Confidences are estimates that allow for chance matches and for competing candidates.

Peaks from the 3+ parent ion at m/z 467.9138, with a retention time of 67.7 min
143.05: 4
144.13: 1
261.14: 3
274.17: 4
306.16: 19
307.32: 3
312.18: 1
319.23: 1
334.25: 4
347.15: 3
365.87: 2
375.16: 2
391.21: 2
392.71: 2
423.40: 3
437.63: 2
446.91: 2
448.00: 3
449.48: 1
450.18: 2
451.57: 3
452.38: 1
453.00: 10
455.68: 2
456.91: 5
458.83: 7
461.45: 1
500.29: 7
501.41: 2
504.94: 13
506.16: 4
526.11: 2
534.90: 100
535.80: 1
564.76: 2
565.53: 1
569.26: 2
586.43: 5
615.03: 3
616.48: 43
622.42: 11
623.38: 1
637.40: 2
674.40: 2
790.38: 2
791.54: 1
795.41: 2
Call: [+57.0215]-IYGVQFHPEVR (80%); none of these (20%)
Observed mass: 1400.720 Da
Peaks accounted for:
143.05: a1
274.17: y2
306.16: a2
334.25: b2
456.91: y7^2
534.90: y9^2
616.48: y10^2
637.40: y5

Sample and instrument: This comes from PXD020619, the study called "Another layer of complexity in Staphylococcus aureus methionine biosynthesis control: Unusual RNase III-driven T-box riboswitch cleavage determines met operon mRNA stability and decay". The sample was prepared from Staphylococcus aureus subsp. aureus str. Newman. The digest was prepared with trypsin. Tandem mass spectra were obtained by CID. Fragment masses are of low resolution, good to about 0.5 m/z.